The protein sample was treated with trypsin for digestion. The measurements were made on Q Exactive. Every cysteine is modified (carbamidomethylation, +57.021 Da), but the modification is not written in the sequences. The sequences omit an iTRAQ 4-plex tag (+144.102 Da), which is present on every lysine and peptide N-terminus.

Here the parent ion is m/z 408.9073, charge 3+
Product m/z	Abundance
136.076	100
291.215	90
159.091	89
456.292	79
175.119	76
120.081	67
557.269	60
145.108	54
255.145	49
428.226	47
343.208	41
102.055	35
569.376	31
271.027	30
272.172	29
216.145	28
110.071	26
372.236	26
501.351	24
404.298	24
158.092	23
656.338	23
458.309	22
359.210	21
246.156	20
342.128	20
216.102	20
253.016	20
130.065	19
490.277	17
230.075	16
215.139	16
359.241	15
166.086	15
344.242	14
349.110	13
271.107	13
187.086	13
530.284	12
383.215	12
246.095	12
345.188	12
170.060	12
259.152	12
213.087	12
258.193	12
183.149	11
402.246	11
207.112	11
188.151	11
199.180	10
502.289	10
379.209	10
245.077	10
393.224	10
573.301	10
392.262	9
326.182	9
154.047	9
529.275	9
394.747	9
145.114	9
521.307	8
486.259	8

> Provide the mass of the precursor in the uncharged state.
Applying (m/z − 1.00728) × 3 yields 1223.700 Da.

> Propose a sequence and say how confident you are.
{"APDEVLLAPR": "secure, 99%"}

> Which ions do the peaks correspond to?
y4 (456.292); y1 (175.119); b4 (557.269); intact tag (145.108); y2-NH3 (255.145); b3 (428.226); y3 (343.208); imm E (102.055); y5 (569.376); y2 (272.172); b1 (216.145); y1-NH3 (158.092); b5 (656.338); internal-PDE (342.128); a1 (188.151); y3-NH3 (326.182); a4 (529.275)

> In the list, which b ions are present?
b1, b3, b4 and b5.

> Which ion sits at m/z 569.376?
m/z 569.376 is labelled y5, which refers to the last 5 residues (LLAPR), charge 1+.

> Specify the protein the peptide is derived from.
Adenosine 3'-phospho 5'-phosphosulfate transporter 1 (Slc35b2, Q91ZN5), residues 88 to 97.